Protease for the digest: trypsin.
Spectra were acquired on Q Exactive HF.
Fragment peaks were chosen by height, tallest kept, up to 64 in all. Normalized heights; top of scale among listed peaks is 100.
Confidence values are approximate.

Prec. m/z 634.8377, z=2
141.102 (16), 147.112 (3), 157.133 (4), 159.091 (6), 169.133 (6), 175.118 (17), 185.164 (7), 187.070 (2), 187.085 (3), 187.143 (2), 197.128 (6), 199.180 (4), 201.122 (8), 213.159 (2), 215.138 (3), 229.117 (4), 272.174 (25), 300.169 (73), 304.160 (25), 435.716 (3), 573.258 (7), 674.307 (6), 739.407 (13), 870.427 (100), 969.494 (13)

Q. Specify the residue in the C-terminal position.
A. Arginine, R.

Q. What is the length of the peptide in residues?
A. A total of 11 residues.

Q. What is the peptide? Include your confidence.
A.
1. IWVPVTPGDER (confidence 0.99)

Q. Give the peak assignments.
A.
mz,ion
159.09,immonium W
169.13,int VP-28
175.12,y1
197.13,int VP
201.12,int VT
272.17,a2
300.17,b2
304.16,y2
435.72,y8^2
573.26,y5
674.31,y6
870.43,y8
969.49,y9

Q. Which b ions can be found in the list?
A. b2.

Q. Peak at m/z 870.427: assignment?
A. Ion y8 is the peak at m/z 870.427: the last 8 residues (PVTPGDER), charge 1+.